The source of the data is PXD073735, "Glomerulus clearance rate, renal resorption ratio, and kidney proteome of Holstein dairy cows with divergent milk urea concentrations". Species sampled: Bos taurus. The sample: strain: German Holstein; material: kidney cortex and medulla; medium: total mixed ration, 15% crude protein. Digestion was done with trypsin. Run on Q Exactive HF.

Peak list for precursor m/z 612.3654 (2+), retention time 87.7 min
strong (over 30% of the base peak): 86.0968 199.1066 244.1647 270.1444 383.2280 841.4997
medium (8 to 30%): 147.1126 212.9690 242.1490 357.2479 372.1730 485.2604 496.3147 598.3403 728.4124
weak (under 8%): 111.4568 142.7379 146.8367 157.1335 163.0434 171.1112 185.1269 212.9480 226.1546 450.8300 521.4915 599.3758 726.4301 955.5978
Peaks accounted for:
y1 +K 147.11
y2 +P 244.16
y3 +L 357.25
y5 +EL 599.38
y6 +E 728.41
y7 +L 841.50
b2 +(+27.99)-GL 199.11
b3 +A 270.14
b4 +L 383.23
b5 +L 496.31
y2-H2O 226.15
a2 171.11
a3 242.15
LA-CO internal 157.13
LA internal 185.13
LEE internal 372.17
LLEE internal 485.26
immonium L/I 86.10
Matches: {"(+27.99)-GLALLEELLPK": "90%"}
Modifications: formylation on the N-terminus
Chemical formula: C57H98N12O17
Calculated monoisotopic mass: 1222.7173 Da
Matched intensity: 85%
Protein match: Mitochondrial fission 1 protein (FIS1, Q3T0I5)
Position in protein: 54-64
Taxon: Bos taurus
Residues whose order the peaks leave open: G1-L2, E7-L8